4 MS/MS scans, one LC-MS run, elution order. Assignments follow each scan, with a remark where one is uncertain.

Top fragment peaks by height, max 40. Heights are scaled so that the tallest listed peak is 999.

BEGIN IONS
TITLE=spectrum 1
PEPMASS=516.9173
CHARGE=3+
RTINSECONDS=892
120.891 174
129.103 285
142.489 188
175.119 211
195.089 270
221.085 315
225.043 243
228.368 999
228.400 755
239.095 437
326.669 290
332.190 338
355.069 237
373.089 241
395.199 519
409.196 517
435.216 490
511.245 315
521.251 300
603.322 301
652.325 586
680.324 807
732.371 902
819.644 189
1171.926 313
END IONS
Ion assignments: 175.119 y1; 603.322 y5; 732.371 y6; 435.216 y7++; 680.324 b7; 409.196 b8++; 652.325 a7; 511.245 p-NH3+++
Best candidate: GGRQGSHHEQSVNR [highly likely, 90%]
Modifications: none
Bonds covered: 4 of 13
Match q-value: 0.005
Protein's organism: Homo sapiens
Order taken from the database: G1-H7, Q10-N13

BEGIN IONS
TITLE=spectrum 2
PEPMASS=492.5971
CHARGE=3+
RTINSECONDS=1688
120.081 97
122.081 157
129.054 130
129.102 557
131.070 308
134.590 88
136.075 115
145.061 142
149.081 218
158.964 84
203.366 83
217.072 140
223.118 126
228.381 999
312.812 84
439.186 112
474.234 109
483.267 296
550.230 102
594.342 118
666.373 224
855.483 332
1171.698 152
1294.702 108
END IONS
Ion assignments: 483.267 y5; 855.483 y8; 594.342 y11++; 666.373 y13++; 145.061 b2; 120.081 Imm-F
Best candidate: GSGSGFKPFKGGPPR [highly likely, 90%]
Modifications: none
Bonds covered: 4 of 14
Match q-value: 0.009
Protein's organism: Homo sapiens
Order taken from the database: G1-S2, G3-S4, G5-K7, P8-K10, G11-R15

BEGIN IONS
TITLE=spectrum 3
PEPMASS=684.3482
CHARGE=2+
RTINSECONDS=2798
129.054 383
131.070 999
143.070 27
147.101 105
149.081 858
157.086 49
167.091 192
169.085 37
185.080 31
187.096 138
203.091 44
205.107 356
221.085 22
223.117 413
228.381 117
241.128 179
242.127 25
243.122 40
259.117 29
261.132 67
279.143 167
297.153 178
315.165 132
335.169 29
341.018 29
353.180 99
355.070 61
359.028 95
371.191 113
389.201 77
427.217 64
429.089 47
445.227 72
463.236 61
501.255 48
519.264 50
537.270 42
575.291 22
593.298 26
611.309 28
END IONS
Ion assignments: -
Best candidate: not identified

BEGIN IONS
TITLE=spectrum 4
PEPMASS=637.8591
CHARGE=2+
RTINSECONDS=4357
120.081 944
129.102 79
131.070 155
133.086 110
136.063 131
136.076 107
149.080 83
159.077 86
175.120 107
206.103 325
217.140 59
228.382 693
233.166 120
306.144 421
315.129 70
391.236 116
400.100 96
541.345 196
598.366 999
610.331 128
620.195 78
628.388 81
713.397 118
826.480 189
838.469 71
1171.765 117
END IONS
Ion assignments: -
Best candidate: not identified

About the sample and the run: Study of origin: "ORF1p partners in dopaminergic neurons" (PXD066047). Species in the dataset: Homo sapiens and Mus musculus. The sample: material: differentiated dopaminergic neurons. The proteins had been digested by trypsin. The mass spectrometer used was Orbitrap Exploris 480, with HCD as the fragmentation method.